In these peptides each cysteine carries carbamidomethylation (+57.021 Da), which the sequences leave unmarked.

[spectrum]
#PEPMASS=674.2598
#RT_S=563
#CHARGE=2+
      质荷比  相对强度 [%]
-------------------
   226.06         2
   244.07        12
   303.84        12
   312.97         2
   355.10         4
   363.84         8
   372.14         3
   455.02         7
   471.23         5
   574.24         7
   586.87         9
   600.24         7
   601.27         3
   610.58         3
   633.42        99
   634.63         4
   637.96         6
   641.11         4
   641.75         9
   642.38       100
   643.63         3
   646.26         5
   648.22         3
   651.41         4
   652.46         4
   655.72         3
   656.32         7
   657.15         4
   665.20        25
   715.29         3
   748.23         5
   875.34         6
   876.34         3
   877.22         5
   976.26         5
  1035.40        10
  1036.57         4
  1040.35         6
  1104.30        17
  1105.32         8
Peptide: [Formyl]-M[Oxidation]HCCDEVQPK
How sure: probable
Mods: formylation on the N-terminus and oxidation on M1
Calculated monoisotopic mass: 1346.5053 Da
Precursor error: -0.2 ppm
Share of listed intensity explained: 33%
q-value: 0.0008
Organism: Homo sapiens
Order not shown by the fragments: P9-K10
Annotation:
665.20 → precursor-H2O^2
1104.30 → b8
244.07 → y2
1035.40 → y8
586.87 → y9^2
1105.32 → b8+i
600.24 → y5
455.02 → b3-H2O
875.34 → y7
976.26 → b7
877.22 → b6
471.23 → y4
748.23 → b5
1036.57 → y8+i
355.10 → y3-NH3
876.34 → y7+i
601.27 → y5+i
372.14 → y3
715.29 → y6
312.97 → b2
226.06 → y2-H2O

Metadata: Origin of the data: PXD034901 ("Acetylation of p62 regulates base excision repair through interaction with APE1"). Species: Homo sapiens. Sample conditions: material: cells; genotype: Flag-p62 K264Q (acetylation-mimic) expression; treatment: pull-down bait Flag-p62-K264Q; extract: Flag-M2 affinity purification. Digestion: trypsin. The mass spectrometer used was LTQ Orbitrap Elite, with CID as the fragmentation method. Fragment tolerance: 0.5 m/z.